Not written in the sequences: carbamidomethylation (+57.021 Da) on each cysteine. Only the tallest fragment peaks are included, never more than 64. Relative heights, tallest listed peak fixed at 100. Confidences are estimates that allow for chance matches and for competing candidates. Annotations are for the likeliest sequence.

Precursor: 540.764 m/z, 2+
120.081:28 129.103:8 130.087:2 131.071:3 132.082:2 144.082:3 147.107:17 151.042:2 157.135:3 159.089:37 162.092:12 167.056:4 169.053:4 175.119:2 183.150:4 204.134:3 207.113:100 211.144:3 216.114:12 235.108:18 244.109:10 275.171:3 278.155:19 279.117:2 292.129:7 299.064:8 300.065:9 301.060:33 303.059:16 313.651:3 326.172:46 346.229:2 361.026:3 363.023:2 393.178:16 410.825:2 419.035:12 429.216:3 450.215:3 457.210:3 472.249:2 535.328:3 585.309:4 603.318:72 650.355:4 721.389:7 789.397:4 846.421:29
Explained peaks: 278.16 is y2 +MK | 393.18 is y3 +D | 603.32 is y5 +PL | 789.40 is y6 +W | 846.42 is y7 +G | 235.11 is b2 +SF | 292.13 is b3 +G | 129.10 is y1-H2O | 130.09 is y1-NH3 | 585.31 is y5-H2O | 207.11 is a2 | 183.15 is PL-CO internal | 211.14 is PL internal | 216.11 is GW-CO internal | 244.11 is GW internal | 326.17 is PLD internal | 457.21 is PLDM internal | 120.08 is imm. F | 159.09 is imm. W
Best candidate: SFGWPLDMK
Est. probability: 99%
Could also be: nothing close
Modifications: none
Elemental formula: C51H73N11O13S
Monoisotopic mass: 1079.5110 Da
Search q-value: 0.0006
Neutral mass: 1079.513 Da
Cleavage: one end was not made by the enzyme

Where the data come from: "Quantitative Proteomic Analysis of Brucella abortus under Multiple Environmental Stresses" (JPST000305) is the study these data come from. Species sampled: Brucella abortus. The peptides come from proteins digested with trypsin. Acquisition was done on Q Exactive.